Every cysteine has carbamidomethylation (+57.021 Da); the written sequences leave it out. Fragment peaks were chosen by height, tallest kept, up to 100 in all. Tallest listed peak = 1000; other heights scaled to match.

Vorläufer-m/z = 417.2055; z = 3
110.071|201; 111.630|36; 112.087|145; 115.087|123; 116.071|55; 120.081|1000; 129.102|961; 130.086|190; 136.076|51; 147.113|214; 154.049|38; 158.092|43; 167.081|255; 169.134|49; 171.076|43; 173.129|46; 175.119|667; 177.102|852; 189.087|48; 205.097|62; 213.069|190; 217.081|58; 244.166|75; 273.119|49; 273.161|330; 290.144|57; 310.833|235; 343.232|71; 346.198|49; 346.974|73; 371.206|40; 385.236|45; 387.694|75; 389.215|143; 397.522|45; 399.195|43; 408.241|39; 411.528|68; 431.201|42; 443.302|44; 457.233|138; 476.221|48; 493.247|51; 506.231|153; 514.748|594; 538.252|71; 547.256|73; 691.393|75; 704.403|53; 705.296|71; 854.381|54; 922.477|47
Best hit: GFDRNDRVDR, confident
Modifications: none
Precursor mass error: -1.0 ppm
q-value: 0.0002
Residues whose order the peaks leave open: G1-F2, N5-D6
Matched peaks: R-17 immonium at 112.087 | F immonium at 120.081 | y1-17 at 158.092 | y1 at 175.119 | a2 at 177.102 | b2 at 205.097 | y2-17 at 273.119 | y4(2+) at 273.161 | y2 at 290.144 | y7(3+) at 310.833 | y3-18 at 371.206 | y6(2+) at 387.694 | y3 at 389.215 | p-17(3+) at 411.528 | b7(2+) at 431.201 | y7-17(2+) at 457.233 | b4 at 476.221 | y8-17(2+) at 514.748 | b9(2+) at 538.252 | b6 at 705.296

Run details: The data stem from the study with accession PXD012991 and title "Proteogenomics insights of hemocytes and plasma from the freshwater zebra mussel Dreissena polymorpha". Derived from Dreissena polymorpha. The proteins underwent trypsin digestion. Instrument used: Q Exactive.